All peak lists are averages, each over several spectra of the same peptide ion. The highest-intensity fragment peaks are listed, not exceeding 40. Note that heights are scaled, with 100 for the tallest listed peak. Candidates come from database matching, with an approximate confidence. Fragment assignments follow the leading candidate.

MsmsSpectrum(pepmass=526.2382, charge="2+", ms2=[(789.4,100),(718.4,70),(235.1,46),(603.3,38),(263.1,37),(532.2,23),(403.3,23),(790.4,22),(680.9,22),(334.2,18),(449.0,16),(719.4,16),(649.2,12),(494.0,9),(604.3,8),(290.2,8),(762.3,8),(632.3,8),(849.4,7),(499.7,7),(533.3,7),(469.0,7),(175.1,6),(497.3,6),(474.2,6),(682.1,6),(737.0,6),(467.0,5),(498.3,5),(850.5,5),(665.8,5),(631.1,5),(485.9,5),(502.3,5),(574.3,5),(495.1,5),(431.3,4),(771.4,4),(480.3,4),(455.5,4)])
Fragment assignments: 175.1 is y1, 235.1 is a2, 263.1 is b2, 290.2 is y2, 334.2 is b3, 403.3 is y3, 431.3 is b4-H2O, 449.0 is b4, 502.3 is b5-H2O, 532.2 is y4, 533.3 is y4 iso1, 603.3 is y5, 604.3 is y5 iso1, 631.1 is b6-H2O, 649.2 is b6, 718.4 is y6, 719.4 is y6 iso1, 762.3 is b7, 771.4 is y7-H2O, 789.4 is y7, 790.4 is y7 iso1, 849.4 is a8
Call: DFADAELDR (near certain)
Mods: none; Elemental formula: C44H66N12O18; Monoisotopic mass: 1050.4618 Da; Share of listed intensity explained: 80%; Protein match: Ribonuclease G (rng, P0A9J0); Organism: Escherichia coli; Order taken from the database: D1-F2

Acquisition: Species: Escherichia coli. Fragmented using CID. Fragments were measured at unit resolution, so match them within 0.5 m/z.